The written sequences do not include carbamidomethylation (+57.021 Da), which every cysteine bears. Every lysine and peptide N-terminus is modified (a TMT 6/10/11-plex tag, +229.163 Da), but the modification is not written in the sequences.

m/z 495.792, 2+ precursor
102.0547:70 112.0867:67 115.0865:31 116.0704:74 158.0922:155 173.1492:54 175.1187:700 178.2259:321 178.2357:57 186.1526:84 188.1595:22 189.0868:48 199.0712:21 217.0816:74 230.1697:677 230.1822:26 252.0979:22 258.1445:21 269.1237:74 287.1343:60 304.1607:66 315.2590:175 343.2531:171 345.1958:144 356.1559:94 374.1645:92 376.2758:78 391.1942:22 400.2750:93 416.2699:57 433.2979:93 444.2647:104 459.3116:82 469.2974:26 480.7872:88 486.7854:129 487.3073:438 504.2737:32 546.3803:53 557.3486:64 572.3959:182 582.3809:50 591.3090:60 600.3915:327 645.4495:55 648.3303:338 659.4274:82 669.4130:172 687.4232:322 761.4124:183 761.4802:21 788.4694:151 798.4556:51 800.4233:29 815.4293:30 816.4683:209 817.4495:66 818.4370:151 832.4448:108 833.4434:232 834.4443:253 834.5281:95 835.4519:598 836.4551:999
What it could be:
1) LGSLSER: 90%
2) IGSLSER: 5%
Mass alone cannot separate the I and L versions.
PTMs: only the fixed ones; Calculated monoisotopic mass: 989.5708 Da; Share of listed intensity explained: 53%; Observed mass: 989.569 Da; Order not fixed by the main ion series: none
Peak identities (top candidate): y1 at 175.1187, y2 at 304.1607, y3 at 391.1942, y4 at 504.2737, y5 at 591.3090, y6 at 648.3303, b1 at 343.2531, b2 at 400.2750, b3 at 487.3073, b4 at 600.3915, b5 at 687.4232, b6 at 816.4683, y1-NH3 at 158.0922, y2-NH3 at 287.1343, y3-NH3 at 374.1645, b3-H2O at 469.2974, b4-H2O at 582.3809, b5-H2O at 669.4130, b6-H2O at 798.4556, a1 at 315.2590, a3 at 459.3116, a4 at 572.3959, a5 at 659.4274, a6 at 788.4694, prec-H2O++ at 486.7854, int. GSL at 258.1445, E immonium at 102.0547, R-NH3 immonium at 112.0867, whole tag at 230.1697

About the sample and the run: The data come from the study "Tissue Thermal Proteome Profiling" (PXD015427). Species sampled: Rattus norvegicus. Digestion enzyme: trypsin. Acquisition: HCD on Q Exactive.